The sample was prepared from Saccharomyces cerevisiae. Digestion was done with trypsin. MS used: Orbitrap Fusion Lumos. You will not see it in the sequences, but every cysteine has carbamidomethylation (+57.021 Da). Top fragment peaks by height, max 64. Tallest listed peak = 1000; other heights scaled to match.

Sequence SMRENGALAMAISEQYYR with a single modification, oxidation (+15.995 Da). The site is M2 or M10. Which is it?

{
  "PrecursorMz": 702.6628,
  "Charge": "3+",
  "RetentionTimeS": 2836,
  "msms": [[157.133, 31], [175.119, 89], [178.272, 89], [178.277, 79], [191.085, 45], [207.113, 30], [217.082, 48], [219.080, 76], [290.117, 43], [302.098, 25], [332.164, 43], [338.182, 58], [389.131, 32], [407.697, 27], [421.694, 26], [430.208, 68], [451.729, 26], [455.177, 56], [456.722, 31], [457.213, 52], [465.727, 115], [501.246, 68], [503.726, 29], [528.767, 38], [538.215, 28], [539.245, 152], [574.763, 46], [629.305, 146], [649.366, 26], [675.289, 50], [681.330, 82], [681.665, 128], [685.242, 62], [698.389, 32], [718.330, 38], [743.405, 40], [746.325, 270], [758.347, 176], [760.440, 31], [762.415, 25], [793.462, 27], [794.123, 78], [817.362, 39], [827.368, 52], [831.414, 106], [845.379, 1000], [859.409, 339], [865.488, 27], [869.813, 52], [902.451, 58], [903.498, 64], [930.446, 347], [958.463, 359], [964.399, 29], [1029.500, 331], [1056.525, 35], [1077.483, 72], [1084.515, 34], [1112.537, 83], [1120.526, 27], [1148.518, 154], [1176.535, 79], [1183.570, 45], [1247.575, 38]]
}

The peptide is SMRENGALAM[+15.9949]AISEQYYR; the site is M10. The evidence from b7 at 746.325, b8 at 859.409 and b9 at 930.446 fits M10 and not M2.

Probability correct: 0.99
What each peak is:
mz,ion
175.119,y1
191.085,a2
217.082,int. SE
219.080,b2
290.117,int. AM[+15.9949]A
332.164,int. LAM[+15.9949]
338.182,y2
421.694,b8-NH3++
430.208,b8++
456.722,b9-H2O++
457.213,b9-NH3++
465.727,b9++
501.246,y3
539.245,b10++
574.763,b11++
629.305,y4
675.289,b6
681.330,prec-CH4SO+++
681.665,prec-CH4SO+++ iso1
718.330,a7
746.325,b7
758.347,y5
827.368,y6-H2O
831.414,a8
845.379,y6
859.409,b8
902.451,a9
930.446,b9
958.463,y7
1029.500,y8
1077.483,b10
1084.515,b11-CH4SO
1112.537,y9-CH4SO
1120.526,a11
1148.518,b11
1176.535,y9
1183.570,y10-CH4SO
1247.575,y10